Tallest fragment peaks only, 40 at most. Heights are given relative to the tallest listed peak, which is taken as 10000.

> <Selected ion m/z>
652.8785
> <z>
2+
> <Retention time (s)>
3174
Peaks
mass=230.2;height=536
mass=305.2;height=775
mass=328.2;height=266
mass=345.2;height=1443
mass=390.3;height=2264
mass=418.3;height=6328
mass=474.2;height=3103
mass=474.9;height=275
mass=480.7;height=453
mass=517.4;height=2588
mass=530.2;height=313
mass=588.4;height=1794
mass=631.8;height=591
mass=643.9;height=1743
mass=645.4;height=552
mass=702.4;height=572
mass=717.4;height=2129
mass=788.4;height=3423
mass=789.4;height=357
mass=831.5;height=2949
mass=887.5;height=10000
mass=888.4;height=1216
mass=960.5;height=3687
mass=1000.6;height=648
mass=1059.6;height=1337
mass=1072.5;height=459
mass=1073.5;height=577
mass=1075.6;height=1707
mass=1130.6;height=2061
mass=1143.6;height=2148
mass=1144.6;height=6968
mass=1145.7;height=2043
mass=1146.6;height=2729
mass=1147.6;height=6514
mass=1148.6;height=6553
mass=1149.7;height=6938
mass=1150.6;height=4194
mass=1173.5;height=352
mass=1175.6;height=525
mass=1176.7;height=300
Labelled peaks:
mz,ion
345.2,y3 +VAR
474.2,y4 +E
717.4,y7 +GGE
788.4,y8 +A
887.5,y9 +V
418.3,b1 +[+304.2071]-I
517.4,b2 +V
588.4,b3 +A
645.4,b4 +G
702.4,b5 +G
831.5,b6 +E
960.5,b7 +E
1059.6,b8 +V
1130.6,b9 +A
328.2,y3-17
390.3,a1
643.9,precursor-18(2+)
789.4,y8 isotope
888.4,y9 isotope
Peptide call: [+304.2071]-IVAGGEEVAR
Est. probability: 99%
Lower-ranked matches: -
Mods: a TMTpro tag on the N-terminus
Calculated mass: 1303.7421 Da
Precursor mass error: +0.3 ppm
Backbone bonds with an ion: 9 of 9
From protein: DUF124 domain-containing protein (KY5_5316, A0A291QFS8)
Taxon: Streptomyces formicae
Observed mass: 1303.742 Da

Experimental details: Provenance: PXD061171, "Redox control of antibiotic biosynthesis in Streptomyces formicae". The sample originates from Streptomyces formicae. Experimental condition: material: whole-cell biomass; medium: SFM agar; time: 5 days growth. Proteins were cut into peptides with trypsin. Spectra were recorded on Orbitrap Eclipse using CID fragmentation. Fragment m/z values are accurate only to about 0.5.